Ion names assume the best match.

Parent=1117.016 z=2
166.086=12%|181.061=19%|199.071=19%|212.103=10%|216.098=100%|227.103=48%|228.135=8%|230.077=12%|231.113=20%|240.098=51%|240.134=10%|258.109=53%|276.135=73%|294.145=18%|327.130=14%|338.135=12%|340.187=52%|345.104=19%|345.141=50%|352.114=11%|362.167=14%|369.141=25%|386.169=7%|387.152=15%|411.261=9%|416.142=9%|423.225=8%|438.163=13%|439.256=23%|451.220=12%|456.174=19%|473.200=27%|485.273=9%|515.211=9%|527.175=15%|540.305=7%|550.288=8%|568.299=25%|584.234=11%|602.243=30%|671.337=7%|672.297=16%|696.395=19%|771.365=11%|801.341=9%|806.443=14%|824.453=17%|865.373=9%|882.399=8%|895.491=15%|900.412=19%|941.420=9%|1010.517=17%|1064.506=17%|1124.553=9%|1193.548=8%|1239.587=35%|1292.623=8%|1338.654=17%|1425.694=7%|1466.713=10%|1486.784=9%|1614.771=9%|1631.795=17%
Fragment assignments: 166.086: y1 +F; 294.145: y2 +Q; 1064.506: y9; 1193.548: y10 +E; 1292.623: y11 +V; 1631.795: y14 +PEI; 216.098: b2 +SQ; 345.141: b3 +E; 473.200: b4 +Q; 602.243: b5 +E; 941.420: b8 +PEI; 1425.694: b12; 276.135: y2-H2O; 1614.771: y14-NH3; 199.071: b2-NH3; 327.130: b3-H2O; 456.174: b4-NH3; 584.234: b5-H2O; 340.187: int. PEI; 345.104: int. DND; 369.141: int. EQE-H2O; 386.169: int. QEQ; 387.152: int. EQE; 416.142: int. ADND; 439.256: int. PEIV; 485.273: int. VEKQ; 515.211: int. QEQE; 568.299: int. PEIVE; 696.395: int. PEIVEK
Interpretation: SQEQEPEIVEKQADNDVQF - almost certain, 99%
Chemical formula: C94H145N25O38
Share of listed intensity explained: 54%

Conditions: The origin of the sample is Caenorhabditis elegans. The sample: strain: syp-4::ha(ie29); gfp::cosa-1(meIs8); genotype: HA-tagged SYP-4, GFP-tagged COSA-1; material: meiotic nuclei from germline; time: young adult (48 hours after L1); medium: peptone-enriched nematode growth medium with E. coli OP50; treatment: bait: anti-HA antibody (SYP-4::HA); extract: anti-HA immunoprecipitation, in-gel digestion. Enzyme: chymotrypsin.